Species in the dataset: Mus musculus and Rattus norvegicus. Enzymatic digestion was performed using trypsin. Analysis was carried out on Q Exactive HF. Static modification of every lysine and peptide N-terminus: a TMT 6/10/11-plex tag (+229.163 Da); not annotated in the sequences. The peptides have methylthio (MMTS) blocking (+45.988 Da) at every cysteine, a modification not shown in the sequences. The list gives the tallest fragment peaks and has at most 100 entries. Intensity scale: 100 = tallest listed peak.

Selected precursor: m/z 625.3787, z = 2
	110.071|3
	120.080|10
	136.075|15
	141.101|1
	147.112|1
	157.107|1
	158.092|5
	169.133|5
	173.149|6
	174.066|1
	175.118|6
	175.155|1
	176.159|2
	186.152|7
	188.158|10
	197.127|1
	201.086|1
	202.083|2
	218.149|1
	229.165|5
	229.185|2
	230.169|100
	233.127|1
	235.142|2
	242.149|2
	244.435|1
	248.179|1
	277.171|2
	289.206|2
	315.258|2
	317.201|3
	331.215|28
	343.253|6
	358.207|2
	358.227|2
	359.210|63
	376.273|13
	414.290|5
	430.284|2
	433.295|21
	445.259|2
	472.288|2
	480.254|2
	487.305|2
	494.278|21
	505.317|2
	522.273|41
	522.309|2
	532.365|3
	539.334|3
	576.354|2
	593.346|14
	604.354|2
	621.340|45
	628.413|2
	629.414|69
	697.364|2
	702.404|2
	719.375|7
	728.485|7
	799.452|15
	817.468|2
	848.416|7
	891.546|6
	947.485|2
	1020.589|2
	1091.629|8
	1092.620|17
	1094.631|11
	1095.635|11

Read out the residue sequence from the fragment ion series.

The precursor appears at m/z 625.3787 with charge 2+; its neutral mass is 1248.743 Da.

From a start of water plus a proton (19.018), the y ions read from the C-terminal end:
y1 376.273: +357.255 = K(+229.16)
y2 433.295: +57.022 = G
y3 532.365: +99.070 = V
y4 629.414: +97.049 = P
y5 728.485: +99.071 = V
y6 891.546: +163.061 = Y
From the last y ion up to MH+: 358.20 = E with the terminal +229.16

b ions read from the N-terminal end; the starting point is a proton (1.007):
b1 359.210: +358.203 = E with the terminal +229.16
b2 522.273: +163.063 = Y
b3 621.340: +99.067 = V
b5 817.468: +196.128 = perhaps P + V (order unknown)
From the last b ion to the whole peptide (MH+, less water): 414.27 = perhaps G + K(+229.16) (order unknown)

Matched peptide: EYVPVGK. Calculated mass: 1248.748 Da.

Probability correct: 99%
Fragment assignments: y1 = 376.273; y2 = 433.295; y3 = 532.365; y4 = 629.414; y5 = 728.485; y6 = 891.546; b1 = 359.210; b2 = 522.273; b3 = 621.340; b5 = 817.468; b5-H2O = 799.452; a1 = 331.215; a2 = 494.278; a3 = 593.346; internal VP-CO = 169.133; internal VP = 197.127; Y immonium = 136.075; tag ion = 230.169